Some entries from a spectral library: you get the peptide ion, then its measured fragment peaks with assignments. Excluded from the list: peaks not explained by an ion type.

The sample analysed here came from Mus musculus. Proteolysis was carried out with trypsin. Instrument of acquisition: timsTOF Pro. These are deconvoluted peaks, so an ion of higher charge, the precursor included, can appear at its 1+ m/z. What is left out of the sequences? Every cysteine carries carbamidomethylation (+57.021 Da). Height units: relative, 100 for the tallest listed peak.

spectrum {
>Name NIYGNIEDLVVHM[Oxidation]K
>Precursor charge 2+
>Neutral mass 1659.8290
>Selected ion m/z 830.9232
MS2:
1660.833|100 prec
1433.708|47 y12
431.205|25 y3
986.494|24 y8
391.197|23 b3
530.272|21 y4
228.135|15 b2
857.459|15 y7
742.425|14 y6
675.349|12 b6
1369.708|11 y12-CH4SO
562.262|8 b5
1099.575|8 y9
1529.766|7 y13-NH3
}
Conf.: high, 99%

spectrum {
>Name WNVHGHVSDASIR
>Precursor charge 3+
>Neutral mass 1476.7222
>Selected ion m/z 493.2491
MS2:
648.332|100 y6
747.393|40 y7
1291.648|32 y12
446.270|30 y4
941.478|27 y9
1078.538|25 y10
714.306|24 b6-NH3
731.340|14 b6
561.295|13 y5
884.454|12 y8
589.310|12 y11++
332.145|10 int HGH
301.125|9 b2
}
Conf.: high, 99%